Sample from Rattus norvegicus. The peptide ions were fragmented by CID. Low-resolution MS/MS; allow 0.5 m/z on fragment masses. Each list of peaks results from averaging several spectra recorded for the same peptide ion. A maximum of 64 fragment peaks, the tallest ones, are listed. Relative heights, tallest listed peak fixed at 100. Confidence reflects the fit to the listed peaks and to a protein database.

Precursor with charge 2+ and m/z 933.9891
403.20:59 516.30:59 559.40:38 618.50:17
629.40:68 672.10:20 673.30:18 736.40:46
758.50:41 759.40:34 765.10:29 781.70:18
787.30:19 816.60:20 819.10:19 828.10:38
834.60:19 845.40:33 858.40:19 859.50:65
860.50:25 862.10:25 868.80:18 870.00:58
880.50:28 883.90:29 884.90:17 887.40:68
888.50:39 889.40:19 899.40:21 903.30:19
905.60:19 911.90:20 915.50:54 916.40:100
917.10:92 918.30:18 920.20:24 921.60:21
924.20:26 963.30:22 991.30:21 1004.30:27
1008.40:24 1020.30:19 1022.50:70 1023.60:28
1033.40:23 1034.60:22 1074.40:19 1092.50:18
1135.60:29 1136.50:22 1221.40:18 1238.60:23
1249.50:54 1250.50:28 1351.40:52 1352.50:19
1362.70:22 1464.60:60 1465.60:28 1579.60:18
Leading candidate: AYAQALNLYTELLNNR (confidence 0.99)
Formula: C83H131N23O26
Calculated monoisotopic mass: 1865.9636 Da
Explained intensity: 33%
Interpreted peaks: y8 = 1022.50, y5 = 629.40, y7 = 859.50, y3 = 403.20, y4 = 516.30, y10 = 1249.50, y6 = 758.50, b8 = 845.40, y9 = 1135.60, y10 iso1 = 1250.50, y8 iso1 = 1023.60, y7 iso1 = 860.50, b9 = 1008.40, b11 = 1238.60, y11 = 1362.70, y9 iso1 = 1136.50, y13++ = 781.70, b10-NH3 = 1092.50